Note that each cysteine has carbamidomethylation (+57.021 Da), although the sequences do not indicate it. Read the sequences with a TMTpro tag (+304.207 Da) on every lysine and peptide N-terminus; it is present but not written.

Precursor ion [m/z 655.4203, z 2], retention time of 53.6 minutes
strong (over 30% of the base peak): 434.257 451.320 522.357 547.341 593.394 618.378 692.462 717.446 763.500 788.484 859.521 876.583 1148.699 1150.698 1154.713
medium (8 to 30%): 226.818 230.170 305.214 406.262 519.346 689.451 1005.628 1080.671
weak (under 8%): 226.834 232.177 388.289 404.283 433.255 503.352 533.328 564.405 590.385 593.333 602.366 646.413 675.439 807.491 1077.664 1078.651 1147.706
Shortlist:
* EIAVAAK (very strong)
Mods: only the fixed ones | Chemical formula: C47[13C]14H106N10[15N]4O16 | Theoretical neutral mass: 1308.8262 Da | Precursor mass error: -0.1 ppm | Matched intensity: 70% | Cleavages seen: 6 of 6 | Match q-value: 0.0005 | Organism: Bdellovibrio bacteriovorus | Precursor neutral mass: 1308.826 Da
Assigned peaks:
451.32: y1
522.36: y2
593.39: y3
692.46: y4
763.50: y5
876.58: y6
434.26: b1
547.34: b2
618.38: b3
717.45: b4
788.48: b5
859.52: b6
675.44: y4-NH3
406.26: a1
519.35: a2
590.39: a3
689.45: a4
646.41: parent-H2O^2
305.21: intact tag

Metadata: Taxon: Bdellovibrio bacteriovorus HD100. Conditions of this sample: strain: HD100 and K-12 MG1655; material: cell pellet; genotype: wild type; medium: Ca/HEPES buffer. Proteins were digested with trypsin. Instrument of acquisition: Orbitrap Fusion Lumos.